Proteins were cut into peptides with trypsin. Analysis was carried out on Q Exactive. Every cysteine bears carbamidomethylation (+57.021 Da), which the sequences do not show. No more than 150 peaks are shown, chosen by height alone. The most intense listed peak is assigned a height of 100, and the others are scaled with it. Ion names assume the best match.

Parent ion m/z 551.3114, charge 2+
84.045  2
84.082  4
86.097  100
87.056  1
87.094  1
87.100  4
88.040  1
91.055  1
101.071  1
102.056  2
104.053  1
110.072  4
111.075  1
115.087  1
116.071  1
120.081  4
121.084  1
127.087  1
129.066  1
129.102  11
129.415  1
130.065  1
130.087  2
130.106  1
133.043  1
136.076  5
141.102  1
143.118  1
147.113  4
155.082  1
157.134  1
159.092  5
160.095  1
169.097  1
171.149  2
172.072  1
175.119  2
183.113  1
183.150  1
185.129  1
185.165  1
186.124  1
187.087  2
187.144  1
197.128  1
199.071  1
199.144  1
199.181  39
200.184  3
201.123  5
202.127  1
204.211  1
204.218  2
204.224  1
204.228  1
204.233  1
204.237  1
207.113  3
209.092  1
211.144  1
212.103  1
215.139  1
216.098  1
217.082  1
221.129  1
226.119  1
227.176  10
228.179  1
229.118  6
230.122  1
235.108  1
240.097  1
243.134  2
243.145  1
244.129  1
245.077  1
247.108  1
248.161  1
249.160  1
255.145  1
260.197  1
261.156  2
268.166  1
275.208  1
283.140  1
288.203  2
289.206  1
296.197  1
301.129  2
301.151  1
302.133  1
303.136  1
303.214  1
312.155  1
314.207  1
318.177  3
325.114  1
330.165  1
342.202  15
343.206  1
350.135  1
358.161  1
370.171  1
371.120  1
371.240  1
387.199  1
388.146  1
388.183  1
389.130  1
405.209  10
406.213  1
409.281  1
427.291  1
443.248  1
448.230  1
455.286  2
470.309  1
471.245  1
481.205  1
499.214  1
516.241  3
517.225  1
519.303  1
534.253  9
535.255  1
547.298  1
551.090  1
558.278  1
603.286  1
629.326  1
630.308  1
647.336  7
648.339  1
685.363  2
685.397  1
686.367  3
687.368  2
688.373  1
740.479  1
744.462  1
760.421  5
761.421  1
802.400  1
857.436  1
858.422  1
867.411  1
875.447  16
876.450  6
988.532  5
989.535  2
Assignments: 147.113 y1 +K, 261.156 y2 +N, 318.177 y3 +G, 405.209 y4 +S, 534.253 y5 +E, 647.336 y6 +I, 760.421 y7 +L, 875.447 y8 +D, 988.532 y9 +L, 227.176 b2 +IL, 342.202 b3 +D, 455.286 b4 +L, 129.102 y1-H2O, 130.087 y1-NH3, 243.145 y2-H2O, 244.129 y2-NH3, 301.151 y3-NH3, 387.199 y4-H2O, 388.183 y4-NH3, 516.241 y5-H2O, 517.225 y5-NH3, 629.326 y6-H2O, 630.308 y6-NH3, 857.436 y8-H2O, 858.422 y8-NH3, 199.181 a2, 314.207 a3, 427.291 a4, 172.072 int. GN, 199.071 int. ES-H2O, 201.123 int. LD-CO, 215.139 int. IE-CO, 217.082 int. ES, 229.118 int. LD, 243.134 int. IE, 312.155 int. IES-H2O, 330.165 int. IES, 388.146 int. ESGN, 443.248 int. LIES, 471.245 int. DLIE, 84.045 immonium E-H2O, 84.082 immonium K-NH3, 86.097 immonium L/I, 87.056 immonium N, 88.040 immonium D, 102.056 immonium E, 87.100 immonium L/I iso1, 200.184 a2 iso1, 202.127 int. LD-CO iso1, 228.179 b2 iso1, 230.122 int. LD iso1, 343.206 b3 iso1, 406.213 y4 iso1, 535.255 y5 iso1, 648.339 y6 iso1, 761.421 y7 iso1, 876.450 y8 iso1, 989.535 y9 iso1
Peptide matches:
* ILDLIESGNK (confidence 0.99)
Chemical formula: C48H84N12O17; Mass error: +0.5 ppm; Cleavages seen: 9 of 9; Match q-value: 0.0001; Precursor neutral mass: 1100.608 Da; Residues whose order the peaks leave open: none